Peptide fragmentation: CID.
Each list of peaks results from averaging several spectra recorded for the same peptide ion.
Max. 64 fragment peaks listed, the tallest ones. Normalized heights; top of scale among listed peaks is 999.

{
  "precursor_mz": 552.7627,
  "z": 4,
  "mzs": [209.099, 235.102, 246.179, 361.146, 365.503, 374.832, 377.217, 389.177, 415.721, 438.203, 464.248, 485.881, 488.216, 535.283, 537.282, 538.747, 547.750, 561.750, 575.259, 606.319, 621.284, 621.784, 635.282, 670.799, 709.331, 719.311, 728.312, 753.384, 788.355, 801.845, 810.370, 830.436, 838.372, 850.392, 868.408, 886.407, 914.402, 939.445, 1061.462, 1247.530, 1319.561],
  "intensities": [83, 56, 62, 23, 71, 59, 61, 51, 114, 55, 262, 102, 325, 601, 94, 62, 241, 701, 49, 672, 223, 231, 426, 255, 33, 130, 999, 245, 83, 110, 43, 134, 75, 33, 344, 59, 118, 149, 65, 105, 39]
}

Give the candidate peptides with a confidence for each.
HATGAHRDEFFADFAASMVK, firm

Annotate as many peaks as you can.
209.099 -> b2; 246.179 -> y2; 361.146 -> int(AASM); 374.832 -> b10+++; 377.217 -> y3; 389.177 -> int(ASMV); 438.203 -> b5; 464.248 -> y4; 485.881 -> b13+++; 488.216 -> b9++; 535.283 -> y5; 561.750 -> b10++; 575.259 -> b6; 606.319 -> y6; 635.282 -> b11++; 670.799 -> b12++; 719.311 -> b13-H2O++; 728.312 -> b13++; 753.384 -> y7; 801.845 -> b14++; 850.392 -> y8-H2O; 868.408 -> y8; 939.445 -> y9

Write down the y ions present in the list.
y2, y3, y4, y5, y6, y7, y8 and y9.

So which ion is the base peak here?
The signal at m/z 728.312 is annotated b13++: the first 13 residues (HATGAHRDEFFAD), charge 2+.

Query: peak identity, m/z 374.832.
m/z 374.832 is assigned as b10+++, that is, the first 10 residues (HATGAHRDEF), charge 3+.

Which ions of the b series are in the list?
b2, b5, b6, b9, b10, b11, b12, b13 and b14.